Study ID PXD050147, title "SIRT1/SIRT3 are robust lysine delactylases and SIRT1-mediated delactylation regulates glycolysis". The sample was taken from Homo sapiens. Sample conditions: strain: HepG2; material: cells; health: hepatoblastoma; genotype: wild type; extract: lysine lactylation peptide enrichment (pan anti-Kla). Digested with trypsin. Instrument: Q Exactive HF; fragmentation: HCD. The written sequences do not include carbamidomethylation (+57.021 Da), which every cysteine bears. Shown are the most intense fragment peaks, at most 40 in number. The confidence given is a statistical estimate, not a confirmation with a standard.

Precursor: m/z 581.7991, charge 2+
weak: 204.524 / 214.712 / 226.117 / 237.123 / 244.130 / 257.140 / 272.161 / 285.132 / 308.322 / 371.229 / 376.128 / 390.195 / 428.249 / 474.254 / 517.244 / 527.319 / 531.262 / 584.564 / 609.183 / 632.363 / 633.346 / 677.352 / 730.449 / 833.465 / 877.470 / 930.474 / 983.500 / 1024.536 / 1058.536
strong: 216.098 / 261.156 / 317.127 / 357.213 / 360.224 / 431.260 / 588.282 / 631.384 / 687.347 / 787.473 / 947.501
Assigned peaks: 261.156 is y2, 360.224 is y3, 431.260 is y4, 631.384 is y5, 730.449 is y6, 787.473 is y7, 947.501 is y8, 474.254 is y8(2+), 216.098 is b2, 376.128 is b3, 244.130 is y2-NH3, 357.213 is y6-NH3(2+), 930.474 is y8-NH3, 1058.536 is y9-NH3, 272.161 is internal K(lac)A, 317.127 is internal CGV, 371.229 is internal VK(lac)A, 428.249 is internal GVK(lac)A, 517.244 is internal CGVK(lac)
ID: SQCGVK(lac)AVNK
Estimated probability: 0.90
Modified residues: lactylation on K6
Chemical formula: C47H83N15O17S
Error: +2.1 ppm
Explained intensity: 73%
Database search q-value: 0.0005
Protein: THO complex subunit 2 (THOC2, Q8NI27)
Residues: 1234-1243
Protein's organism: Homo sapiens
Measured neutral mass: 1161.584 Da
Order taken from the database: S1-Q2, N9-K10